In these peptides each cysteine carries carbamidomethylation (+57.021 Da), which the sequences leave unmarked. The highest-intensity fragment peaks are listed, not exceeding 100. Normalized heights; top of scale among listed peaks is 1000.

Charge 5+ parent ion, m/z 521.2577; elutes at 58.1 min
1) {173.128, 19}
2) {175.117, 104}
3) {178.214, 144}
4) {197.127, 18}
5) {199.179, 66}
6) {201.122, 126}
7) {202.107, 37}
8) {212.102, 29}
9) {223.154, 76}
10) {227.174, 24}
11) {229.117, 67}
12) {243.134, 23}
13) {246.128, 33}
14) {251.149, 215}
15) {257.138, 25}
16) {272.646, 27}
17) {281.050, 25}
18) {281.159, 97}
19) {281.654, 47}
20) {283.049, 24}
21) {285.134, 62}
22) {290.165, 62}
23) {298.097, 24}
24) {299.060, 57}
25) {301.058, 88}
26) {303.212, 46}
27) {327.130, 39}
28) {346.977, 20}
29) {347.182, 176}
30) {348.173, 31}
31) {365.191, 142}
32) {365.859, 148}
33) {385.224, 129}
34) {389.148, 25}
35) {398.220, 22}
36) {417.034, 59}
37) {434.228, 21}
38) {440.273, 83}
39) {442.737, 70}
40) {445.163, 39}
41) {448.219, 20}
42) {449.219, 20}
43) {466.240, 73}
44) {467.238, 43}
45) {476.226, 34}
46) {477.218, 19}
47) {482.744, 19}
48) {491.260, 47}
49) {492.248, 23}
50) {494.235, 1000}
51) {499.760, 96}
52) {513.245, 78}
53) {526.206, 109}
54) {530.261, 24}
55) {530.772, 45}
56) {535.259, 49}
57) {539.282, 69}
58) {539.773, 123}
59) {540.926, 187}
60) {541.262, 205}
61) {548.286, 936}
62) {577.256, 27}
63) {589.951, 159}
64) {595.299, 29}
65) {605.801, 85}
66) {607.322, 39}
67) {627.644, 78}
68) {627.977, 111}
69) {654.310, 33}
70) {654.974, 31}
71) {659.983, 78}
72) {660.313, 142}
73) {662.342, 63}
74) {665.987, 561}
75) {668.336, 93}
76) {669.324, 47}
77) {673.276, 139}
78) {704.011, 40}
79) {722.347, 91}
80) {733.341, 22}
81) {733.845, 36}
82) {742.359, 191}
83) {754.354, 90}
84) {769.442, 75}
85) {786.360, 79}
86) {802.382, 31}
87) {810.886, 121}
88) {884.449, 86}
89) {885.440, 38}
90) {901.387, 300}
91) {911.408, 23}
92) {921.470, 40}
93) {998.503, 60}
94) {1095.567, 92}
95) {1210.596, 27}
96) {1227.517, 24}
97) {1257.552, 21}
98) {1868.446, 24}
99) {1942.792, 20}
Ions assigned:
494.235,b4
548.286,y8++
665.987,y15+++
251.149,b2
541.262,y12+++ iso1
742.359,y11++
540.926,y12+++
347.182,b3-H2O
589.951,y13+++
365.859,y8+++
365.191,b3
385.224,y5++
201.122,ID-CO internal
539.773,y8-NH3++
810.886,y12++
627.977,y14+++ iso1
526.206,HCID internal
175.117,y1
499.760,y7++
1095.567,y8
722.347,b6
754.354,b12++
605.801,y9++
440.273,y3
513.245,DLFH internal
627.644,y14+++
223.154,a2
769.442,y5
466.240,a4
442.737,y6++
539.282,y8-H2O++
229.117,ID internal
662.342,y10++
285.134,FH internal
998.503,y7
303.212,y2
467.238,SK(gg)H internal
607.322,b5
327.130,DPN internal
445.163,FHC internal
733.845,y11-NH3++
476.226,b4-H2O
802.382,y12-NH3++
212.102,PN internal
1210.596,y9
389.148,CID internal
257.138,FH-CO internal
298.097,HC internal
243.134,EI internal
398.220,LFH internal
434.228,y6-NH3++
482.744,b8-H2O++
Suggested sequence: HLNEIDLFHCIDPNDSK(gg)HKR
Certainty: 99%
Not ruled out: none
Modified residues: a diglycine remnant of ubiquitin on K17
Elemental formula: C111H172N36O35S
Calculated monoisotopic mass: 2601.2507 Da
Precursor mass error: +0.6 ppm
Intensity explained: 73%
Backbone bonds with an ion: 17 of 19
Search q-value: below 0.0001
Protein match: Prostaglandin E synthase 3 (PTGES3, Q15185)
Protein positions: 49-68
Observed mass: 2601.252 Da
Stretches of unproven order: H1-L2, S16-K17

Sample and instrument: Origin (species): Homo sapiens. Sample details: strain: HEK293T; material: cells; genotype: mysterin RING finger mutant (H4014N) overexpression; extract: K-ε-GG ubiquitin remnant peptide enrichment. For digestion, trypsin was used. Acquisition details: instrument Orbitrap Fusion Lumos, fragmentation HCD.